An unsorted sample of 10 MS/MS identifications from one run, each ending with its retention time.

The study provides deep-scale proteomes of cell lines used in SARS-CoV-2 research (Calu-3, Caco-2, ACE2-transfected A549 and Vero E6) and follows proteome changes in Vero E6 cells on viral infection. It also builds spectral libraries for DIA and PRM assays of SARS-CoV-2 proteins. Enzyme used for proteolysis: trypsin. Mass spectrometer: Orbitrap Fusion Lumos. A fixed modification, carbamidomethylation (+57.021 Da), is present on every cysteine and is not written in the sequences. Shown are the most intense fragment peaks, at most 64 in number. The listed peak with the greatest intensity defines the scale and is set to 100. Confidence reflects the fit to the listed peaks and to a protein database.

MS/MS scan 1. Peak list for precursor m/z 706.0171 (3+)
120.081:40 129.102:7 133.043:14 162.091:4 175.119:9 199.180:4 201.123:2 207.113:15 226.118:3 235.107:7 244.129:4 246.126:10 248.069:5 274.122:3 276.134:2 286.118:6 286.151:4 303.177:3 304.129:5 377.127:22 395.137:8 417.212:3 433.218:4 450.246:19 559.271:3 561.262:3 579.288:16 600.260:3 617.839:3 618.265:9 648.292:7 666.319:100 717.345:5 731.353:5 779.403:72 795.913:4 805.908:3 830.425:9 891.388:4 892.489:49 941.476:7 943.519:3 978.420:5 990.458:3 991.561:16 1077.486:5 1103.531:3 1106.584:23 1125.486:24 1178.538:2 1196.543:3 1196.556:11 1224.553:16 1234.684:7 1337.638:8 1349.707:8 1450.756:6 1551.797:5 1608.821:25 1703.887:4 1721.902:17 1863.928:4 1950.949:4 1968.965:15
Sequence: FSCLGTTDKDVLISEFQR, almost certain, 99%
Fragment annotation: 120.081 (imm. F), 133.043 (imm. C(cam)), 175.119 (y1), 201.123 (IS internal), 207.113 (a2), 235.107 (b2), 244.129 (DK internal), 246.126 (CL-CO internal), 248.069 (SC internal), 274.122 (CL internal), 276.134 (FQ internal), 286.151 (y2-NH3), 303.177 (y2), 377.127 (b3-H2O), 395.137 (b3), 433.218 (y3-NH3), 450.246 (y3), 579.288 (y4), 617.839 (y10 2+), 666.319 (y5), 717.345 (b13-NH3 2+), 779.403 (y6), 795.913 (y14-H2O 2+), 892.489 (y7), 941.476 (y16 2+), 991.561 (y8), 1106.584 (y9), 1125.486 (b10), 1196.556 (a11), 1224.553 (b11), 1234.684 (y10), 1337.638 (b12), 1349.707 (y11), 1450.756 (y12), 1551.797 (y13), 1608.821 (y14), 1703.887 (y15-H2O), 1721.902 (y15), 1863.928 (y16-H2O), 1950.949 (y17-H2O), 1968.965 (y17)
Retention time: 12.1 min

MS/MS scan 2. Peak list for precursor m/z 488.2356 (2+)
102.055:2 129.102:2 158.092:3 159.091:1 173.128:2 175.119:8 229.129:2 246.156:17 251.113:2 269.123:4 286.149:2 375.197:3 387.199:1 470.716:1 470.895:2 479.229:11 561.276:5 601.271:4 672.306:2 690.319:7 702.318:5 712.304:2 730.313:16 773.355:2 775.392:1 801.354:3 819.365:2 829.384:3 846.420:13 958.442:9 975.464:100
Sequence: EREWEAR, almost certain, 99%
Fragment annotation: 102.055 (a1), 158.092 (y1-NH3), 159.091 (imm. W), 175.119 (y1), 229.129 (y2-NH3), 246.156 (y2), 269.123 (b2-NH3), 286.149 (b2), 375.197 (y3), 387.199 (a3), 479.229 (p-H2O 2+), 561.276 (y4), 601.271 (b4), 672.306 (y5-H2O), 690.319 (y5), 702.318 (a5), 712.304 (b5-H2O), 730.313 (b5), 773.355 (a6), 801.354 (b6), 846.420 (y6), 975.464 (p)
Retention time: 3.3 min

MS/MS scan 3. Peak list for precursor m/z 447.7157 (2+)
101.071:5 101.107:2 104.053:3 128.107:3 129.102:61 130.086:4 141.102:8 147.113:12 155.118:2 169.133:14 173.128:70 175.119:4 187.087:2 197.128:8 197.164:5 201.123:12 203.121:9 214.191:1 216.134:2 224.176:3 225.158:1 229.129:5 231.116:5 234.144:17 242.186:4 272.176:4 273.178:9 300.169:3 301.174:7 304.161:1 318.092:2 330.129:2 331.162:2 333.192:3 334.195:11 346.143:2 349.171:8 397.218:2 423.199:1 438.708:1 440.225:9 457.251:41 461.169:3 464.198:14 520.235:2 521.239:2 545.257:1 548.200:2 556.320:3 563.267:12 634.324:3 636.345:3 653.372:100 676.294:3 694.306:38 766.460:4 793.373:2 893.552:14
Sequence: TVMVDDSK, almost certain, 99%
Fragment annotation: 101.107 (imm. K), 104.053 (imm. M), 129.102 (y1-H2O), 130.086 (y1-NH3), 147.113 (y1), 173.128 (a2), 201.123 (b2), 216.134 (y2-H2O), 234.144 (y2), 318.092 (DDS internal), 330.129 (VDD internal), 331.162 (y3-H2O), 346.143 (MVD internal), 349.171 (y3), 438.708 (p-H2O 2+), 461.169 (MVDD internal), 464.198 (y4), 545.257 (y5-H2O), 563.267 (y5), 676.294 (y6-H2O), 694.306 (y6), 793.373 (y7)
Retention time: 4.6 min

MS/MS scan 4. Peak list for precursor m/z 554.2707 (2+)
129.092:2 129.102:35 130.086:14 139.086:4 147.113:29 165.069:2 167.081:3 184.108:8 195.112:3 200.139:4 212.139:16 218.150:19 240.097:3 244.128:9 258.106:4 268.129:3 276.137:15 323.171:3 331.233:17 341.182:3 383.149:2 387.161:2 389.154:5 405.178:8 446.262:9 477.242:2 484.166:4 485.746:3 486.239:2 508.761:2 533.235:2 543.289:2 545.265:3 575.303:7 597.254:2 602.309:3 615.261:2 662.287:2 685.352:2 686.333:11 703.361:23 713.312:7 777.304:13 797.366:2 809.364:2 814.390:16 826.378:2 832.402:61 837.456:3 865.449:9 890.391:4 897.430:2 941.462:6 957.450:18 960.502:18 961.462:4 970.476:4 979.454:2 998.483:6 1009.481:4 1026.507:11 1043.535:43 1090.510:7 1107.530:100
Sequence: M[Oxidation]KEQEDLAK, almost certain, 99%
Fragment annotation: 129.102 (y1-H2O), 130.086 (y1-NH3), 147.113 (y1), 200.139 (y2-H2O), 212.139 (b2-CH4SO), 218.150 (y2), 240.097 (EQ-H2O internal), 258.106 (EQ internal), 276.137 (b2), 331.233 (y3), 341.182 (b3-CH4SO), 389.154 (b6 2+), 405.178 (b3), 446.262 (y4), 533.235 (b4), 545.265 (p-H2O 2+), 575.303 (y5), 662.287 (b5), 685.352 (y6-H2O), 686.333 (y6-NH3), 703.361 (y6), 713.312 (b6-CH4SO), 777.304 (b6), 814.390 (y7-H2O), 832.402 (y7), 890.391 (b7), 897.430 (b8-CH4SO), 960.502 (y8), 1107.530 (p)
Retention time: 2.7 min

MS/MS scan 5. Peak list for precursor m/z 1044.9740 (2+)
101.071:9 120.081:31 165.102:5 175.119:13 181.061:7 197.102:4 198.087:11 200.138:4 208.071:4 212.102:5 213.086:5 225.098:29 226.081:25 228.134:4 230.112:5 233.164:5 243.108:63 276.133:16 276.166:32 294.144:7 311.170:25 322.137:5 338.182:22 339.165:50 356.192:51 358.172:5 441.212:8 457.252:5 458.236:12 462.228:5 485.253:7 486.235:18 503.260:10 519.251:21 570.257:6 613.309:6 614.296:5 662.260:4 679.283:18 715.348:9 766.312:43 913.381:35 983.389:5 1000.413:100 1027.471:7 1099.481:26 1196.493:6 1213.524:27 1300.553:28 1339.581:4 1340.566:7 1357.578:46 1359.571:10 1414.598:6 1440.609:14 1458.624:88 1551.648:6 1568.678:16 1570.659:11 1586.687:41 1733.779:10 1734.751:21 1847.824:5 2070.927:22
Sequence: QNLFQTGSNVSFSCGGETR, almost certain, 99%
Fragment annotation: 101.071 (a1), 120.081 (imm. F), 175.119 (y1), 200.138 (NL-CO internal), 212.102 (QT-H2O internal), 225.098 (b2-H2O), 226.081 (b2-NH3), 228.134 (NL internal), 230.112 (QT internal), 243.108 (b2), 276.133 (FQ internal), 276.166 (y2), 322.137 (SFS internal), 338.182 (b3-H2O), 339.165 (b3-NH3), 356.192 (b3), 358.172 (GSNV internal), 462.228 (y4), 485.253 (b4-H2O), 486.235 (b4-NH3), 503.260 (b4), 519.251 (y5), 613.309 (b5-H2O), 614.296 (b5-NH3), 662.260 (y6-NH3), 679.283 (y6), 766.312 (y7), 913.381 (y8), 983.389 (y9-NH3), 1000.413 (y9), 1099.481 (y10), 1196.493 (y11-NH3), 1213.524 (y11), 1300.553 (y12), 1357.578 (y13), 1440.609 (y14-H2O), 1458.624 (y14), 1568.678 (y15-H2O), 1586.687 (y15)
Retention time: 10.9 min

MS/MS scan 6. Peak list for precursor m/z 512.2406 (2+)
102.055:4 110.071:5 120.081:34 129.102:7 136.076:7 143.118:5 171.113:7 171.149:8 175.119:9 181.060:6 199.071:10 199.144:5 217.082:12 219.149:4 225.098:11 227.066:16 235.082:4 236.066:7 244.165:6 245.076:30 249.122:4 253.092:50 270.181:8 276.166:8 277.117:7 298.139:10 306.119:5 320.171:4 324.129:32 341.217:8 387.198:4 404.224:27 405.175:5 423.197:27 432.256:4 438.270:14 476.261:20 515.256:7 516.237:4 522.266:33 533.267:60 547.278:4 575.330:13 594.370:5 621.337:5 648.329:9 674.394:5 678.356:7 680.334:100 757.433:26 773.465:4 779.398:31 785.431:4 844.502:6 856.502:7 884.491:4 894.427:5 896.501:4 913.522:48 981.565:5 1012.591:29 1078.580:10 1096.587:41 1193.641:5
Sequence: EDVFEQTR, almost certain, 99%
Fragment annotation: 102.055 (a1), 120.081 (imm. F), 175.119 (y1), 217.082 (a2), 227.066 (b2-H2O), 245.076 (b2), 276.166 (y2), 387.198 (y3-NH3), 404.224 (y3), 405.175 (FEQ internal), 515.256 (y4-H2O), 516.237 (y4-NH3), 533.267 (y4), 680.334 (y5), 779.398 (y6), 894.427 (y7)
Retention time: 6.6 min

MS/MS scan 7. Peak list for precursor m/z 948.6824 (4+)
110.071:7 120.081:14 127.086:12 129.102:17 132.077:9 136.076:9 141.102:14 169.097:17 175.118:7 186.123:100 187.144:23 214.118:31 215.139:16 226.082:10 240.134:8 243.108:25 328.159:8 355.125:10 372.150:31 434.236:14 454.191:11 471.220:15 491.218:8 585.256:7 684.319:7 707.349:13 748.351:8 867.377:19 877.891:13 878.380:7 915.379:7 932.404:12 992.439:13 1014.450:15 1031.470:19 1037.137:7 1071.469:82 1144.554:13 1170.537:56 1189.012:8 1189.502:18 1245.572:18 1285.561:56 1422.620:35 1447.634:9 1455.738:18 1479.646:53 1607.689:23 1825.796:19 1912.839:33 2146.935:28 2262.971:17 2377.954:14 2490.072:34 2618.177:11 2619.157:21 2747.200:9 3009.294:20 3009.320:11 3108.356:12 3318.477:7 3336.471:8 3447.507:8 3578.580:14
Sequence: NVNQEVVDFEKLDDYASAFQGHDVGFCCLGTTR, almost certain, 99%
Fragment annotation: 110.071 (imm. H), 120.081 (imm. F), 136.076 (imm. Y), 175.118 (y1), 186.123 (a2), 214.118 (b2), 243.108 (NQ internal), 328.159 (b3), 372.150 (NQE internal), 434.236 (y4), 471.220 (VNQE internal), 585.256 (b5), 684.319 (b6), 707.349 (y6), 867.377 (y7), 877.891 (y15 2+), 992.439 (y18 2+), 1014.450 (y8), 1071.469 (y9), 1170.537 (y10), 1189.012 (y21 2+), 1245.572 (b22-NH3 2+), 1285.561 (y11), 1422.620 (y12), 1447.634 (y25 2+), 1479.646 (y13), 1607.689 (y14), 1825.796 (y16), 1912.839 (y17), 2146.935 (y19), 2490.072 (y22), 2618.177 (y23), 2747.200 (y24), 3009.320 (y26), 3108.356 (y27), 3318.477 (y29-H2O), 3336.471 (y29), 3447.507 (y30-NH3), 3578.580 (y31)
Retention time: 15.0 min

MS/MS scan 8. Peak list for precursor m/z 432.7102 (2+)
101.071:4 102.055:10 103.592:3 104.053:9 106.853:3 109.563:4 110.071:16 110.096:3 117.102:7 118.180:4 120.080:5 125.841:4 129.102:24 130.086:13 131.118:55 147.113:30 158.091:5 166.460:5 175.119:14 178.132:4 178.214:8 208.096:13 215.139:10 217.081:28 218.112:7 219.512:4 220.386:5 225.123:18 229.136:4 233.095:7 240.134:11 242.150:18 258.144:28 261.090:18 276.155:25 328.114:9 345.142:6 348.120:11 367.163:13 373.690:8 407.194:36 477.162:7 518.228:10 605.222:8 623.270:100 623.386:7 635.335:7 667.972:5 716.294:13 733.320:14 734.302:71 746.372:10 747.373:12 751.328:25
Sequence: LQSEMEK, highly likely, 95%
Fragment annotation: 101.071 (imm. Q), 102.055 (imm. E), 104.053 (imm. M), 129.102 (y1-H2O), 130.086 (y1-NH3), 147.113 (y1), 217.081 (SE internal), 225.123 (b2-NH3), 233.095 (EM-CO internal), 242.150 (b2), 258.144 (y2-H2O), 261.090 (EM internal), 276.155 (y2), 345.142 (QSE internal), 348.120 (SEM internal), 367.163 (y6-H2O 2+), 407.194 (y3), 477.162 (SEME internal), 518.228 (y4-H2O), 623.270 (y5), 733.320 (y6-H2O), 734.302 (y6-NH3), 751.328 (y6)
Retention time: 3.3 min

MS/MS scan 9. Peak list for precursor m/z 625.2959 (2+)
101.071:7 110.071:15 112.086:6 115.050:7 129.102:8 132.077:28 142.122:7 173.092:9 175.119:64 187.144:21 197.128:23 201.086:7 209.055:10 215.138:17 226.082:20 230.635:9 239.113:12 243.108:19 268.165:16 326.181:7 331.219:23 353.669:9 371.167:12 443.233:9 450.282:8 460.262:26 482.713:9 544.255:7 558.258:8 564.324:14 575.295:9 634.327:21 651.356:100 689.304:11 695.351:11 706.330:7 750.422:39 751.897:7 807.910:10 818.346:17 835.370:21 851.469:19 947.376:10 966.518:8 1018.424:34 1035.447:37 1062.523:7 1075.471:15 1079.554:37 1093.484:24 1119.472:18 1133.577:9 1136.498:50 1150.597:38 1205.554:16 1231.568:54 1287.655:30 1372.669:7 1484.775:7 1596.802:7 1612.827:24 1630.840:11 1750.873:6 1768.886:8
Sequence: LTAEEMDERR, almost certain, 99%
Fragment annotation: 112.086 (imm. R-NH3), 175.119 (y1), 187.144 (a2), 197.128 (b2-H2O), 215.138 (b2), 268.165 (b3-H2O), 331.219 (y2), 353.669 (y5 2+), 443.233 (y3-NH3), 460.262 (y3), 482.713 (y7 2+), 544.255 (b5), 558.258 (y4-NH3), 575.295 (y4), 689.304 (y5-NH3), 706.330 (y5), 818.346 (y6-NH3), 835.370 (y6), 947.376 (y7-NH3), 1018.424 (y8-NH3), 1035.447 (y8), 1075.471 (b9), 1119.472 (y9-NH3), 1136.498 (y9)
Another precursor seems to contribute: NQQITHANNTVSNFKR, 3+, precursor 624.65. Ions: 243.108 (b2), 371.167 (b3), 450.282 (y3), 564.324 (y4), 651.356 (y5), 750.422 (y6), 851.469 (y7), 1079.554 (y9), 1150.597 (y10), 1287.655 (y11)
Retention time: 4.6 min

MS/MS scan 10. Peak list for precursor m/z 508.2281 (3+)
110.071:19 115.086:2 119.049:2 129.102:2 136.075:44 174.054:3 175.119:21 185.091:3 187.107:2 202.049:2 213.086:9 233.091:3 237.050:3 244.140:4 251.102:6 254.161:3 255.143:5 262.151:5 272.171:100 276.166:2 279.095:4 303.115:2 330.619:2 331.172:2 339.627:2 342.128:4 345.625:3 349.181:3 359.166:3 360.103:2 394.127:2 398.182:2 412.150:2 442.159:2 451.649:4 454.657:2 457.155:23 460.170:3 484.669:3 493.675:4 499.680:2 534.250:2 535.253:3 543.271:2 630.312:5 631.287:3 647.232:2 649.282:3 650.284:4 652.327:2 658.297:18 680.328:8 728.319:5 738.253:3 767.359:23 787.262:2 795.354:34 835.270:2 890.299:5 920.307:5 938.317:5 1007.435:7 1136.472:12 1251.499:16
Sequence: DSRPMAHPDEDPR, almost certain, 99%
Fragment annotation: 110.071 (imm. H), 175.119 (y1), 185.091 (PD-CO internal), 213.086 (PD internal), 244.140 (SR internal), 254.161 (y2-H2O), 255.143 (y2-NH3), 272.171 (y2), 331.172 (a3), 342.128 (PDE internal), 359.166 (b3), 360.103 (DED internal), 398.182 (b7 2+), 457.155 (PDED internal), 534.250 (PMAHP internal), 658.297 (b6), 728.319 (y6), 767.359 (a7), 795.354 (b7), 1007.435 (b9), 1136.472 (b10), 1251.499 (b11)
Retention time: 3.4 min